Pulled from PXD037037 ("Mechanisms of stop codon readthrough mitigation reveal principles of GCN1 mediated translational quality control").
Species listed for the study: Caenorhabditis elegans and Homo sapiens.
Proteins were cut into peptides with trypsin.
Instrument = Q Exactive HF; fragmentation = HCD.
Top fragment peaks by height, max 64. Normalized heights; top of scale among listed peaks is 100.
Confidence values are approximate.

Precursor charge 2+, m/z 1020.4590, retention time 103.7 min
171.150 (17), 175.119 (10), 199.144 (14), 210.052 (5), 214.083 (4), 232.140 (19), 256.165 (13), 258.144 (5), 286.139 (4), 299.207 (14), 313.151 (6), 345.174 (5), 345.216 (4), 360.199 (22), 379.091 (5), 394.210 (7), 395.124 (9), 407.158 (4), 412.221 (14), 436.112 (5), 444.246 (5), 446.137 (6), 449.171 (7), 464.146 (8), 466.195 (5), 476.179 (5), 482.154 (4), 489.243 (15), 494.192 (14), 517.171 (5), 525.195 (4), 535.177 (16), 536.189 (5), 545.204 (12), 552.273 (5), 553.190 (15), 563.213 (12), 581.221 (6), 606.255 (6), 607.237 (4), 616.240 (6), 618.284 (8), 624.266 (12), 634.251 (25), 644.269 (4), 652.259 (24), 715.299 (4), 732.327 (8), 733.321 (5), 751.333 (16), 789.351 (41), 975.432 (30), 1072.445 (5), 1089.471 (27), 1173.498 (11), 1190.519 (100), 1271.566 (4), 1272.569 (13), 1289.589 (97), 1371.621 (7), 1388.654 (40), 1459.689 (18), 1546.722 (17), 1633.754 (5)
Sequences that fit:
* VVGC(triox)SSAVVTNWGNEEQGR: 90%
Matched intensity: 79%
Bonds covered: 17 of 18
Source protein: Small ribosomal subunit protein eS12 (rps-12, P49196)
Measured neutral mass: 2038.903 Da
Residues the ladder does not order: none
Fragment matches: 175.12 (y1) | 232.14 (y2) | 360.20 (y3) | 489.24 (y4) | 618.28 (y5) | 732.33 (y6) | 789.35 (y7) | 975.43 (y8) | 1089.47 (y9) | 1190.52 (y10) | 1289.59 (y11) | 1388.65 (y12) | 1459.69 (y13) | 1546.72 (y14) | 1633.75 (y15) | 199.14 (b2) | 256.17 (b3) | 407.16 (b4) | 494.19 (b5) | 581.22 (b6) | 652.26 (b7) | 751.33 (b8) | 715.30 (y6-17) | 1072.45 (y9-17) | 1173.50 (y10-17) | 1271.57 (y11-18) | 1272.57 (y11-17) | 1371.62 (y12-17) | 476.18 (b5-18) | 563.21 (b6-18) | 634.25 (b7-18) | 733.32 (b8-18) | 171.15 (a2) | 466.20 (a5) | 624.27 (a7) | 258.14 (internal SAV) | 345.17 (internal SSAV) | 395.12 (internal VGC(triox)S)